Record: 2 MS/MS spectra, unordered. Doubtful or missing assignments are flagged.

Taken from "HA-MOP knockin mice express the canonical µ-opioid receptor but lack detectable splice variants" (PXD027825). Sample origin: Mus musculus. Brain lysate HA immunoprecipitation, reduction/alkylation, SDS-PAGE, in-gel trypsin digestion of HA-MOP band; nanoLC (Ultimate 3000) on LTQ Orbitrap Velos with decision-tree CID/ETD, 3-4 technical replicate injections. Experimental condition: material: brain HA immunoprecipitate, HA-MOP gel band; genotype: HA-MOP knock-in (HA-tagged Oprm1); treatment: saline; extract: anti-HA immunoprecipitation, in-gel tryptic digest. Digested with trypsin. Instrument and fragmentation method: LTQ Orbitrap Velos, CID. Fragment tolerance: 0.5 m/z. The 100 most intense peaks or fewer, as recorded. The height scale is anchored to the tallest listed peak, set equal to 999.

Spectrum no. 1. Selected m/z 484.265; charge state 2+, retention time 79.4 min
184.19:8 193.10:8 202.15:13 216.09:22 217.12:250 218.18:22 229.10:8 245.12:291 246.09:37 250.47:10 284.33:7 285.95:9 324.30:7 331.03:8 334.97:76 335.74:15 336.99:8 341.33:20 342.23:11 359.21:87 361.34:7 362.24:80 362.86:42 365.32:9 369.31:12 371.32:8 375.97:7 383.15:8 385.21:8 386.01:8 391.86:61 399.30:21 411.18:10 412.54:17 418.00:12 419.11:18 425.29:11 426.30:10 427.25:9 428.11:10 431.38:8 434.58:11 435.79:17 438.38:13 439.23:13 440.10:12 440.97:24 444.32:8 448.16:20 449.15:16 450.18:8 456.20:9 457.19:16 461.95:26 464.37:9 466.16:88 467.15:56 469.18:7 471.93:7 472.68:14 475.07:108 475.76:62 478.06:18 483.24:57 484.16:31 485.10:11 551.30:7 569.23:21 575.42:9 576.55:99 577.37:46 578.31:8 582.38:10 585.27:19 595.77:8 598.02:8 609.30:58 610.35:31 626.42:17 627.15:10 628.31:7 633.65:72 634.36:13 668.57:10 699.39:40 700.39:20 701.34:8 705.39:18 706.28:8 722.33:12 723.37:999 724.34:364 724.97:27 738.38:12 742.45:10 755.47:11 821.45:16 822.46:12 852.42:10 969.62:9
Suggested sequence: FPPGPVEPK
Chance of being right: 0.95
Matched intensity: 47%; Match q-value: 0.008; From protein: Proline rich 22 (Prr22, F6TNE3); Species: Mus musculus
Identified fragments: 569.23 [y5+], 723.37 [y7+], 362.24 [y7++], 245.12 [b2+], 399.30 [b4+], 609.30 [y6-NH3+], 217.12 [a2+], 475.07 [prec-H2O++], 610.35 [y6-NH3+ isotope]

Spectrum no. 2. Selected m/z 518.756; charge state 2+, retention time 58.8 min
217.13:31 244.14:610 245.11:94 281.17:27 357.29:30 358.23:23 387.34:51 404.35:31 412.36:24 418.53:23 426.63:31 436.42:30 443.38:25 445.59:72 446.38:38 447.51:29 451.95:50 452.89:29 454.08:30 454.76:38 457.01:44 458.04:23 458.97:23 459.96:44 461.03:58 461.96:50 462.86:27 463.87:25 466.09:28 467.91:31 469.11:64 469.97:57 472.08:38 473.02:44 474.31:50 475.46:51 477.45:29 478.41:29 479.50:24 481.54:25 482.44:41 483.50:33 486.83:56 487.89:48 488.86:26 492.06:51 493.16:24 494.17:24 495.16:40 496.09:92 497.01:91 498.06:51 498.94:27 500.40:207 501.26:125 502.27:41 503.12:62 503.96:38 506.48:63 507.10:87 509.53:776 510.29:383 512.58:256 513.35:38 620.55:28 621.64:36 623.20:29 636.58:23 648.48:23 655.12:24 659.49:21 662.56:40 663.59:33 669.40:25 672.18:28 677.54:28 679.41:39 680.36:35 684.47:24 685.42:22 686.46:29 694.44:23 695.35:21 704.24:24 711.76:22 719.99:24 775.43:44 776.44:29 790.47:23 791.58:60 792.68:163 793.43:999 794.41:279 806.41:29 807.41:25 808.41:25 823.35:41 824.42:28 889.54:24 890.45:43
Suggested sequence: no reliable match